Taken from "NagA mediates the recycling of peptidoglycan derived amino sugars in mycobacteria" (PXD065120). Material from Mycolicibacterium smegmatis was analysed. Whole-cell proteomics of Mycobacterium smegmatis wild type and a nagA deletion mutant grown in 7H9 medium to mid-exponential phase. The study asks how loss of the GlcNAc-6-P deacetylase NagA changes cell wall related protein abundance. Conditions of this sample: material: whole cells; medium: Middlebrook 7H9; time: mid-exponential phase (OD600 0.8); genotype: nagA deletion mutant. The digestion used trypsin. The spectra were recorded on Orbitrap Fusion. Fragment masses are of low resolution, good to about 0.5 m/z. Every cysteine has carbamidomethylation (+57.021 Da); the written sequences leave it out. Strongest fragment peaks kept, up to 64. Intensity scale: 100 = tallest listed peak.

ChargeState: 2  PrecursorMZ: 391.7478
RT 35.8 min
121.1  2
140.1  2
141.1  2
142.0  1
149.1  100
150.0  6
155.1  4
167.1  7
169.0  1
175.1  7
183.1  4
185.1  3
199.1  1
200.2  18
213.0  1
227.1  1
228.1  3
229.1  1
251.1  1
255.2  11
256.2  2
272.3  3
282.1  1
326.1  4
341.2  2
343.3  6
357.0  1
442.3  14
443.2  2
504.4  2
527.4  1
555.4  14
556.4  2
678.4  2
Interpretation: NLLVAPR
Conf.: near certain
Runners-up: none
PTMs: none | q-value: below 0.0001 | Measured neutral mass: 781.481 Da | Order not shown by the fragments: N1-L2
Matched peaks: 200.2 -> a2, 442.3 -> y4, 555.4 -> y5, 255.2 -> y2-NH3, 175.1 -> y1, 343.3 -> y3, 326.1 -> y3-NH3, 228.1 -> b2, 272.3 -> y2, 556.4 -> y5+i, 443.2 -> y4+i